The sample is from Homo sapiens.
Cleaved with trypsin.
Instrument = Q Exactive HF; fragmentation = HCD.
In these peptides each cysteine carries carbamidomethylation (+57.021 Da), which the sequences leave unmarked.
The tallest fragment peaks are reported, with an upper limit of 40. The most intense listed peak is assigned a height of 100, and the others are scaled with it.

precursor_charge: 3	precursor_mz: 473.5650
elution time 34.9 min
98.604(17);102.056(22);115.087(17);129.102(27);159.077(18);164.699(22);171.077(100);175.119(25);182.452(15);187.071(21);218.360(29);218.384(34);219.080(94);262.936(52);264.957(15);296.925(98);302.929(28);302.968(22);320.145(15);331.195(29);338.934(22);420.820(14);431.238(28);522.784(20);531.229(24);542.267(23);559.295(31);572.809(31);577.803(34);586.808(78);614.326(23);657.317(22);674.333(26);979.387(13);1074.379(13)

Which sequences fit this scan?
DMQRLTDQQQR
Estimated confidence: 99%

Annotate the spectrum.
y1 = 175.119; a2 = 219.080; y3 = 431.238; y8(2+) = 522.784; b4 = 531.229; y4-NH3 = 542.267; y4 = 559.295; y9-H2O(2+) = 577.803; y9(2+) = 586.808; y5 = 674.333

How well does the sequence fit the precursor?
Computed m/z 473.5650, giving 0.0 ppm error.

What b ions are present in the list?
b4.